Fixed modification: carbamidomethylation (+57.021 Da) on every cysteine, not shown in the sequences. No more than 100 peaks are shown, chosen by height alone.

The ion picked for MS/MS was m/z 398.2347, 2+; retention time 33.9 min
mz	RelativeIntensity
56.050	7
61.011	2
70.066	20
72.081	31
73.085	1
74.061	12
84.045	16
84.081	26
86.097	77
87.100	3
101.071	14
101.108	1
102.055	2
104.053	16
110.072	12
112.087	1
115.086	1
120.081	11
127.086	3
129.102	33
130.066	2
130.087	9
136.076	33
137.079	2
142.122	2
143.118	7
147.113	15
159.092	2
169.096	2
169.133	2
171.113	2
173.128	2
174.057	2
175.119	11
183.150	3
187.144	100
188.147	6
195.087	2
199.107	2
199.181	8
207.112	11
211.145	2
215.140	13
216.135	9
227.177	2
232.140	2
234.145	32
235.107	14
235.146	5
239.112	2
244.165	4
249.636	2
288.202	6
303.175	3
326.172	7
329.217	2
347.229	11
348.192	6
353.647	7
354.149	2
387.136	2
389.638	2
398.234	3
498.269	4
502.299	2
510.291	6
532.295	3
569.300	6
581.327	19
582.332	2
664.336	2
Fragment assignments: 74.06 (a1); 84.08 (immonium K-NH3); 86.10 (immonium L/I); 87.10 (immonium L/I M+1); 101.11 (immonium K); 129.10 (y1-H2O); 130.09 (y1-NH3); 136.08 (immonium Y); 137.08 (immonium Y M+1); 147.11 (y1); 187.14 (a2); 188.15 (a2 M+1); 207.11 (internal AY-CO); 215.14 (b2); 216.14 (y2-H2O); 234.15 (y2); 235.11 (internal AY); 329.22 (y3-H2O); 347.23 (y3); 348.19 (internal LAY); 398.23 (p^2+); 510.29 (y4); 581.33 (y5); 582.33 (y5 M+1)
Interpretation: TLAYISK (99%)
Mods: none
Chemical formula: C37H62N8O11
Precursor error: +1.3 ppm
Intensity explained: 64%
Measured neutral mass: 794.455 Da
Order not fixed by the main ion series: T1-L2

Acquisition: The sample originates from Dreissena polymorpha. Digestion of the proteins employed trypsin. Tandem mass spectra were obtained on Q Exactive.